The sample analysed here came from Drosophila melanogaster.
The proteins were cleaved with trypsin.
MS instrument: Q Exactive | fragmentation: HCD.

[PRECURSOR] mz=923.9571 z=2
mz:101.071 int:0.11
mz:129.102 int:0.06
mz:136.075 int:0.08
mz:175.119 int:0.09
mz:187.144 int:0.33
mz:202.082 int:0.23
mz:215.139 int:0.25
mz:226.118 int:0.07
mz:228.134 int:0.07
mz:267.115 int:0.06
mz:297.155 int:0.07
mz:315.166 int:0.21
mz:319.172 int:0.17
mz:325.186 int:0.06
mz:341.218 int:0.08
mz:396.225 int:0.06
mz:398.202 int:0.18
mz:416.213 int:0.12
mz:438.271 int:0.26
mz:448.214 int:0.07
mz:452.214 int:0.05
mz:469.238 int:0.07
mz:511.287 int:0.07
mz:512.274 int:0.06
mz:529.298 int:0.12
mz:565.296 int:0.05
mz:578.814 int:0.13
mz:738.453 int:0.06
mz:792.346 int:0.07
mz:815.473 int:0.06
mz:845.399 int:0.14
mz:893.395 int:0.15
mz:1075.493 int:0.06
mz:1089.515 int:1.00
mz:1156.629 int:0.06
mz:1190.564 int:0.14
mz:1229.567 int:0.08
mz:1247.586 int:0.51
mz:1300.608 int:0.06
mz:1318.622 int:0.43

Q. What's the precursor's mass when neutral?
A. It comes to 1845.900 Da, via (m/z − 1.00728) × 2.

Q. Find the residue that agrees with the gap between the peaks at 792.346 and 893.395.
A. Between the peaks lies a gap of 101.049, matching threonine (T), for which the residue mass is 101.048.

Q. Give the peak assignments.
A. y1 at 175.119 | a2 at 187.144 | internal SN at 202.082 | b2 at 215.139 | internal NL at 228.134 | internal ISN-H2O at 297.155 | internal ISN at 315.166 | y3 at 319.172 | b4-H2O at 398.202 | b4 at 416.213 | y4 at 448.214 | b5-H2O at 511.287 | b5-NH3 at 512.274 | b5 at 529.298 | y7 at 792.346 | y8 at 893.395 | y10 at 1089.515 | y11 at 1190.564 | y12-H2O at 1229.567 | y12 at 1247.586 | y13-H2O at 1300.608 | y13 at 1318.622

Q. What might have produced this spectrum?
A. TISNLAGTPVTNTEEGSR
Assignment confidence: 99%